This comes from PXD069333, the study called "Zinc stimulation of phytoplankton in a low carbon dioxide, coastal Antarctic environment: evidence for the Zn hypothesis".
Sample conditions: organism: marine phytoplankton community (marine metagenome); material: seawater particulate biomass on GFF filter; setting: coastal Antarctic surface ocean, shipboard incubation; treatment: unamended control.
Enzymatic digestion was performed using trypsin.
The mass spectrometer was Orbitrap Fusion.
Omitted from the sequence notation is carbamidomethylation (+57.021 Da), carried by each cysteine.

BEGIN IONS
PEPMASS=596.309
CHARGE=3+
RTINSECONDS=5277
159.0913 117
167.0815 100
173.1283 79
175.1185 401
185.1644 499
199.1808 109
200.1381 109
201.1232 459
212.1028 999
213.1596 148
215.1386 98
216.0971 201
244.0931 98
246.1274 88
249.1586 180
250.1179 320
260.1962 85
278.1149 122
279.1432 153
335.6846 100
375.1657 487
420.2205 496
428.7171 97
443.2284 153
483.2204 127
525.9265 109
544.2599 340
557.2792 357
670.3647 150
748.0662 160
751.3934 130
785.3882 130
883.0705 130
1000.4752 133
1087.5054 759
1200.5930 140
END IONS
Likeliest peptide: LVPNYISGSADLHGSTR
Reliability: high, 99%
Modifications: none; Monoisotopic mass: 1785.9010 Da; Backbone bonds with an ion: 10 of 16; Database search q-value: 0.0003; Measured neutral mass: 1785.905 Da
Ions assigned: 173.1283 -> int(IS-CO), 175.1185 -> y1, 185.1644 -> a2, 201.1232 -> int(IS), 212.1028 -> int(PN), 213.1596 -> b2, 216.0971 -> int(GSA), 250.1179 -> int(NY-CO), 278.1149 -> int(NY), 279.1432 -> y5^2+, 335.6846 -> y6^2+, 375.1657 -> int(PNY), 420.2205 -> y4, 428.7171 -> y8^2+, 544.2599 -> y11^2+, 557.2792 -> y5, 670.3647 -> y6, 785.3882 -> y7, 1000.4752 -> y10, 1087.5054 -> y11, 1200.5930 -> y12